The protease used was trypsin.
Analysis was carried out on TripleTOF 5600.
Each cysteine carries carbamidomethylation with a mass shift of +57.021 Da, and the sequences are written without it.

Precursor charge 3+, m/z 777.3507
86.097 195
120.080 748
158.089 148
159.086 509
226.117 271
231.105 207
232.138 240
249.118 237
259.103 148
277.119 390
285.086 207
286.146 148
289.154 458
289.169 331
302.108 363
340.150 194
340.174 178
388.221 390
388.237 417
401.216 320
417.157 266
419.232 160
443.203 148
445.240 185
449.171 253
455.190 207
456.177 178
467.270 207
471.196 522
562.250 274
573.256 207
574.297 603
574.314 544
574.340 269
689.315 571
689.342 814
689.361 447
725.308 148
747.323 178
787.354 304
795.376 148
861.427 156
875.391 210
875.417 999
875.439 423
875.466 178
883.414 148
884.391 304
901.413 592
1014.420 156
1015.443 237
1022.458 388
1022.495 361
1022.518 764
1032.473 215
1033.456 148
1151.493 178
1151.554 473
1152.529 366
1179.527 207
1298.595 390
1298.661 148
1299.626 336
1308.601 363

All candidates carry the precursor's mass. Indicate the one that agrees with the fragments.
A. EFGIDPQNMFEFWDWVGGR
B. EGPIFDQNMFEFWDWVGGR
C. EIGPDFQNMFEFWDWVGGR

Answer: A, EFGIDPQNMFEFWDWVGGR.

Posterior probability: 0.99
Assignments: 232.138 (y2) | 388.237 (y4) | 574.314 (y5) | 689.342 (y6) | 875.417 (y7) | 1022.495 (y8) | 1298.595 (y10) | 277.119 (b2) | 562.250 (b5) | 787.354 (b7) | 901.413 (b8) | 1179.527 (b10) | 259.103 (b2-H2O) | 884.391 (b8-NH3) | 1014.420 (b9-H2O) | 249.118 (a2) | 455.190 (int DPQN) | 86.097 (immonium L/I) | 120.080 (immonium F)